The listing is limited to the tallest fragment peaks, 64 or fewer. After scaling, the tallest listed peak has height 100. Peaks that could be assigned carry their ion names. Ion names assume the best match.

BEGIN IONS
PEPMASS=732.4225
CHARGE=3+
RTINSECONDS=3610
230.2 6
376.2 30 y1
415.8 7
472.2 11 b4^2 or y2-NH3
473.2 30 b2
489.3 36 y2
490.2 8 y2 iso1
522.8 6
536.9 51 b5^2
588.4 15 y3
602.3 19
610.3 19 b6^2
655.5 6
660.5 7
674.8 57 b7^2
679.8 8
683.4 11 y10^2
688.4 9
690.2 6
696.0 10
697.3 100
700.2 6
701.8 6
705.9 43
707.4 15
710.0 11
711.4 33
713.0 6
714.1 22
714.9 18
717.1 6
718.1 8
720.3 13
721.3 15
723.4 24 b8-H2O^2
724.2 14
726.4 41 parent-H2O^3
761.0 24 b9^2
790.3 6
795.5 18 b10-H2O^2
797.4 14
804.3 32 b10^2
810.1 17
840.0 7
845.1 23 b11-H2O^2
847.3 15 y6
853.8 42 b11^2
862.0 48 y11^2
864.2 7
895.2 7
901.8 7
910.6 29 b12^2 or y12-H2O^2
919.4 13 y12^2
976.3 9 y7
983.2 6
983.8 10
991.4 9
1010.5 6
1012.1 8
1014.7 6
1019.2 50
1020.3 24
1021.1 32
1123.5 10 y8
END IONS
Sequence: [TMT6plex]-QDK[TMT6plex]LEFEDGSVLK[TMT6plex]
Match confidence: 99%
Mass error: +0.1 ppm; Explained intensity: 49%; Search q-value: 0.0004; Protein: Ubiquitin carboxyl-terminal hydrolase isozyme L1 (Uchl1, Q9R0P9); Protein positions: 103-115; Observed mass: 2194.246 Da; Termini: one end was not made by the enzyme; Order taken from the database: L4-E5, D8-G9

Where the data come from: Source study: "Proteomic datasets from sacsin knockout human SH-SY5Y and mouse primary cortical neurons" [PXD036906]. Sample from Mus musculus. Peptides were generated by digestion with trypsin. Method used for fragmentation: CID. Fragment m/z values are accurate only to about 0.5.